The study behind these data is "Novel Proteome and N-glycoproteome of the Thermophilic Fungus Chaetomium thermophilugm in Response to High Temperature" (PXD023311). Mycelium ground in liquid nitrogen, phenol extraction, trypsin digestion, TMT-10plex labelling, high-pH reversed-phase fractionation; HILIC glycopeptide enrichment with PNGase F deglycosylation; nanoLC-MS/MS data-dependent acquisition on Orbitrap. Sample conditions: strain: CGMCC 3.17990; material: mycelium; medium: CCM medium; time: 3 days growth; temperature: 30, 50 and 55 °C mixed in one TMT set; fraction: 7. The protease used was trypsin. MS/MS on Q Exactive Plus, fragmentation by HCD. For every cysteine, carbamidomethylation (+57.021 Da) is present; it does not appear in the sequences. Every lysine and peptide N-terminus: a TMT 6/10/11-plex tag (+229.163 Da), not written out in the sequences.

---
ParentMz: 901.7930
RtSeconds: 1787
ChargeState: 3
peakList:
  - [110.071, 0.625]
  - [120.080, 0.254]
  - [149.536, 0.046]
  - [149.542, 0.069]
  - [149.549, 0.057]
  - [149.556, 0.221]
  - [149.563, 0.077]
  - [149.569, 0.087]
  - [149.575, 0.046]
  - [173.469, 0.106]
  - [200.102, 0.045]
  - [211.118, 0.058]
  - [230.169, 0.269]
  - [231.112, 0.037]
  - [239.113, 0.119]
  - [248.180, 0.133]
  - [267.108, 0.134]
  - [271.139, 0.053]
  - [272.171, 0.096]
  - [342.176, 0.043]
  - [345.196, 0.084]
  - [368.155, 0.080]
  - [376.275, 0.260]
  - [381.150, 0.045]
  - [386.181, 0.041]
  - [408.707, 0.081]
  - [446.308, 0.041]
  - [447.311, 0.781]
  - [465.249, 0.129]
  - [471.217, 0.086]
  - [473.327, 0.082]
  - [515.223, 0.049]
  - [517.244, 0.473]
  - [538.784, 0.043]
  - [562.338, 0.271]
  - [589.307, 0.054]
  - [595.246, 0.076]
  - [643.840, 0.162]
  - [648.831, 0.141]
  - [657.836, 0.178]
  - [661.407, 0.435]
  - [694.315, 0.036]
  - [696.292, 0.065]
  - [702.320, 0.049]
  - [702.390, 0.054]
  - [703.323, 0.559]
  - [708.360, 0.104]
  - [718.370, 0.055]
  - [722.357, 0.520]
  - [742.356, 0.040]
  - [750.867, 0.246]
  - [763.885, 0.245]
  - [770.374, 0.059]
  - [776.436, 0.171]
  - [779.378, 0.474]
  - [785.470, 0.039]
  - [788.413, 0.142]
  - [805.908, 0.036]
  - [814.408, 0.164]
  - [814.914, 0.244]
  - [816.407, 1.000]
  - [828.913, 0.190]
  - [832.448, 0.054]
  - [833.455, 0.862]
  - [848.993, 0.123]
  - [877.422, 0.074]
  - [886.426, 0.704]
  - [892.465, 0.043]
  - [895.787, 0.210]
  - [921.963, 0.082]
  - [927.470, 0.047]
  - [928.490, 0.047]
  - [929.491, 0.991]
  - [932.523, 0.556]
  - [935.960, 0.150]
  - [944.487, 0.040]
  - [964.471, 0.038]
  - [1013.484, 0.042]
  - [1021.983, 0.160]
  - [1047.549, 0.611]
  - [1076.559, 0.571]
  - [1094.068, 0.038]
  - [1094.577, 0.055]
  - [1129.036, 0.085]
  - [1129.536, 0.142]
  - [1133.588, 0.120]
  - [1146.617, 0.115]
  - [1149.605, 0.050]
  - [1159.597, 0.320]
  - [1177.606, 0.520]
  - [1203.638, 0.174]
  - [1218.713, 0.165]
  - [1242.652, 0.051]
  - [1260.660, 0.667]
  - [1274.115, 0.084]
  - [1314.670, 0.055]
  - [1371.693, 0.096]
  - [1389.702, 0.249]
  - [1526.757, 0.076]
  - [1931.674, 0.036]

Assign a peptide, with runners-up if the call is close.
DGDWILFTHEGGVDVGDVDAK [99%]

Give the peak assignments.
y1+ = 376.275 | y2+ = 447.311 | y3+ = 562.338 | y4+ = 661.407 | y5+ = 776.436 | y6+ = 833.455 | y7+ = 932.523 | y8+ = 1047.549 | y9+ = 1146.617 | y10+ = 1203.638 | y11+ = 1260.660 | y12+ = 1389.702 | y13+ = 1526.757 | y13++ = 763.885 | y14++ = 814.408 | y16++ = 944.487 | y18++ = 1094.068 | b1+ = 345.196 | b3+ = 517.244 | b4+ = 703.323 | b5+ = 816.407 | b6+ = 929.491 | b7+ = 1076.559 | b8+ = 1177.606 | b9+ = 1314.670 | b9++ = 657.836 | b10++ = 722.357 | b11++ = 750.867 | b12++ = 779.378 | b13++ = 828.913 | b14++ = 886.426 | b15++ = 935.960 | b16++ = 964.471 | b17++ = 1021.983 | b19++ = 1129.036 | y11-H2O+ = 1242.652 | y12-H2O+ = 1371.693 | b8-H2O+ = 1159.597 | b9-H2O++ = 648.831 | b12-H2O++ = 770.374 | b14-H2O++ = 877.422 | a5+ = 788.413 | a8+ = 1149.605 | parent-H2O+++ = 895.787 | int(TH-CO) = 211.118 | int(TH) = 239.113 | int(HE) = 267.108 | int(THE) = 368.155 | int(HEGG) = 381.150 | int(FTH) = 386.181 | int(FTHE) = 515.223 | imm. H = 110.071 | imm. F = 120.080 | cleaved tag = 230.169 | y14++ isotope = 814.914 | y18++ isotope = 1094.577 | b19++ isotope = 1129.536

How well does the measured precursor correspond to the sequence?
Theoretical m/z 901.7937; mass error -0.8 ppm.

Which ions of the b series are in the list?
b1, b3, b4, b5, b6, b7, b8, b9, b10, b11, b12, b13, b14, b15, b16, b17 and b19.